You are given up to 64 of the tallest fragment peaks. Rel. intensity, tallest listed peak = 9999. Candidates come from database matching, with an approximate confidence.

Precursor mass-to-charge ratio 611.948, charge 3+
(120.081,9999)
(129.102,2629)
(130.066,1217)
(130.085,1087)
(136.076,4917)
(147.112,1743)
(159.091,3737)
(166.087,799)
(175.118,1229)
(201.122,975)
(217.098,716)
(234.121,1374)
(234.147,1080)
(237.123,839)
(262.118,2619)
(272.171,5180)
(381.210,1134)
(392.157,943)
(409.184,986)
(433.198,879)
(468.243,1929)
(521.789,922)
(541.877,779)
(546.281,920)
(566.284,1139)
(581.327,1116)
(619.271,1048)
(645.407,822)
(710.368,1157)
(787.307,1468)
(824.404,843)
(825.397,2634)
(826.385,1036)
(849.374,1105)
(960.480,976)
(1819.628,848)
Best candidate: FNFQQTNEDELSFSK - 99%
Modified residues: none
Molecular formula: C81H116N20O29
Monoisotopic mass: 1832.8217 Da
Intensity explained: 50%
Bond coverage: 9 of 14
Protein's organism: Homo sapiens
Observed mass: 1832.822 Da
Stretches of unproven order: F1-N2, Q4-E8
Identified fragments:
(120.081,9999) imm F
(129.102,2629) y1-H2O
(130.066,1217) unknown
(130.085,1087) y1-NH3
(136.076,4917) unknown
(147.112,1743) y1
(159.091,3737) unknown
(166.087,799) unknown
(175.118,1229) unknown
(201.122,975) int. LS
(217.098,716) unknown
(234.121,1374) a2
(234.147,1080) y2
(237.123,839) unknown
(262.118,2619) b2
(272.171,5180) unknown
(381.210,1134) y3
(392.157,943) b3-NH3
(409.184,986) b3
(433.198,879) unknown
(468.243,1929) y4
(521.789,922) unknown
(541.877,779) unknown
(546.281,920) unknown
(566.284,1139) unknown
(581.327,1116) y5
(619.271,1048) unknown
(645.407,822) unknown
(710.368,1157) y6
(787.307,1468) unknown
(824.404,843) unknown
(825.397,2634) y7
(826.385,1036) unknown
(849.374,1105) unknown
(960.480,976) unknown
(1819.628,848) unknown

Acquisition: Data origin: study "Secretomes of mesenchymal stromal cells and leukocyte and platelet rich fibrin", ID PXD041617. The sample was obtained from Homo sapiens. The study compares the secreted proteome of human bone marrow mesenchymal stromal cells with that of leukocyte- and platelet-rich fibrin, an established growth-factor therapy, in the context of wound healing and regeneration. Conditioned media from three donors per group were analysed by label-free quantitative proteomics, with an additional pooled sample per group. Sample conditions: material: L-PRF conditioned medium; extract: conditioned medium, 3 kDa ultrafiltration. Proteolytic enzyme: trypsin. Acquired on LTQ Orbitrap Elite with HCD.